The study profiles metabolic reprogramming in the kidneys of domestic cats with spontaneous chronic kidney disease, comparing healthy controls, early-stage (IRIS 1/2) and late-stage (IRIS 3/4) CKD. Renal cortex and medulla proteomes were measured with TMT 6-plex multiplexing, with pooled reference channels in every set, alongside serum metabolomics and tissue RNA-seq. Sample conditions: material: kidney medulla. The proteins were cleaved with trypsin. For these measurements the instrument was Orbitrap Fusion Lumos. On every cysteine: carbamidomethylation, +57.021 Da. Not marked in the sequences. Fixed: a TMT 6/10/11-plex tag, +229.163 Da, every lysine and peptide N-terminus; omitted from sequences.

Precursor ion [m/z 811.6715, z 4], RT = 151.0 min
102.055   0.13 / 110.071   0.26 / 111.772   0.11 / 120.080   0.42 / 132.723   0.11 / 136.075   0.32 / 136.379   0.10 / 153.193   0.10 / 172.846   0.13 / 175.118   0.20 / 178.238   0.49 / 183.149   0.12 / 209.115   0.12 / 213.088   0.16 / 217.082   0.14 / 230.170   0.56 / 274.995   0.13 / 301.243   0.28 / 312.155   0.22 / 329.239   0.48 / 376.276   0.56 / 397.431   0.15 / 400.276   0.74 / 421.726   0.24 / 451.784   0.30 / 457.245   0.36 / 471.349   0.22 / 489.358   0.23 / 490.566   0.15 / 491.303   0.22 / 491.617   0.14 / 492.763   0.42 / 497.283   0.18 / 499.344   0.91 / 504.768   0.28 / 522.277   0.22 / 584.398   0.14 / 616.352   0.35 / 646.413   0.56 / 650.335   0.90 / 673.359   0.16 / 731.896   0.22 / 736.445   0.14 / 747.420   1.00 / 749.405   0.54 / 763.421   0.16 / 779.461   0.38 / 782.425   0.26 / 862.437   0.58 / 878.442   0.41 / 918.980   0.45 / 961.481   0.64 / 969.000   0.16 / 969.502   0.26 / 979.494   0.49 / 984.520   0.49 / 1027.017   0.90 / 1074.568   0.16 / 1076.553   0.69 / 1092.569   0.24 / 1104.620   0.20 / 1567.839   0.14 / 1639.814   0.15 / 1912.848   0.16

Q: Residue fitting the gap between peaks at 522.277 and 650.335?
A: A gap of 128.058 fits glutamine (Q), residue mass 128.059.

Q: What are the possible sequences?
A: EYQVETIVDTLCTNMLSDKEQLR (confidence 0.99)

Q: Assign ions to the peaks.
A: y15++ (1027.017) | b3 (650.335) | y16++ (1076.553) | b6-H2O (961.481) | y12++ (862.437) | cleaved tag (230.170) | b4 (749.405) | b6 (979.494) | y13++ (918.980) | b5 (878.442) | Y immonium (136.075) | y5++ (451.784) | y14++ (969.502) | y11++ (782.425) | b7 (1092.569) | y10++ (731.896) | b2 (522.277) | y7 (1104.620) | y1 (175.118) | b7-H2O (1074.568) | E immonium (102.055)

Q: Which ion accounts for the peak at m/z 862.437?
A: The m/z 862.437 peak is y12++, meaning the last 12 residues (CTNMLSDKEQLR), charge 2+.